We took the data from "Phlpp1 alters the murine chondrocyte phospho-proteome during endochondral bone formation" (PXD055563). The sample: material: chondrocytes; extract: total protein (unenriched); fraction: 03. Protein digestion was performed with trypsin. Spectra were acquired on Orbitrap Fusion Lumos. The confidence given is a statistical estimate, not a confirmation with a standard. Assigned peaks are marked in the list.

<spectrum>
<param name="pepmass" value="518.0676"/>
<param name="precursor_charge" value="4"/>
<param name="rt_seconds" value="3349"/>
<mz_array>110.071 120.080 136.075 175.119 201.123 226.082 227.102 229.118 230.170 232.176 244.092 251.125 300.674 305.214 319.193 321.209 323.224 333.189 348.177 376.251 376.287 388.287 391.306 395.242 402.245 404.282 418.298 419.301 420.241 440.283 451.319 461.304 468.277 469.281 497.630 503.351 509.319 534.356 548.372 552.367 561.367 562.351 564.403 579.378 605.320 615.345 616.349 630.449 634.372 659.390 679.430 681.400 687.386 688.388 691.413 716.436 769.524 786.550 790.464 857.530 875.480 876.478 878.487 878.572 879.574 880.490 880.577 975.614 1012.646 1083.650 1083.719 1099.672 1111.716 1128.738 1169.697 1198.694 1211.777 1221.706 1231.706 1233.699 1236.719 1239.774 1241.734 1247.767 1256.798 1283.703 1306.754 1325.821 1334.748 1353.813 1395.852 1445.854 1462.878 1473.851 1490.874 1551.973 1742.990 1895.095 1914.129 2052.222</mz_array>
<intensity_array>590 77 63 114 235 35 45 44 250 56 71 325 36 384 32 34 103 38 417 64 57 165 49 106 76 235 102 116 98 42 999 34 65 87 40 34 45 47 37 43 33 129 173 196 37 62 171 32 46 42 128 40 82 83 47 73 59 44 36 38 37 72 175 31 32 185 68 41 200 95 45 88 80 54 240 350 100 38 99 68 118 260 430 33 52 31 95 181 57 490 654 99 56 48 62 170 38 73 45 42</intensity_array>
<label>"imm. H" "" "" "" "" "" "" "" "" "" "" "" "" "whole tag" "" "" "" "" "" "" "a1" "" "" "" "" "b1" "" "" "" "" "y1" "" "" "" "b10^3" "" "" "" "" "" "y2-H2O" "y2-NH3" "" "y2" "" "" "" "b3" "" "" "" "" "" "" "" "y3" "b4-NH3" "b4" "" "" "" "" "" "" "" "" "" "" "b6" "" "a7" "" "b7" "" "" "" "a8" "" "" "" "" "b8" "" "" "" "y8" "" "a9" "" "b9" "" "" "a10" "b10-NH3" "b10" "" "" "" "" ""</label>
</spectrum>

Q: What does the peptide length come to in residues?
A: Peptide length = 12 residues.

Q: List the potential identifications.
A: {"(tmtpro)-VLIRPEVQNHQK(tmtpro)": 0.99}

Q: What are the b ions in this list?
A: b1, b3, b4, b6, b7, b8, b9 and b10.

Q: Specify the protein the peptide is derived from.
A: Pleckstrin homology domain containing, family A member 5 (Plekha5, E9Q6H8), residues 305 to 316.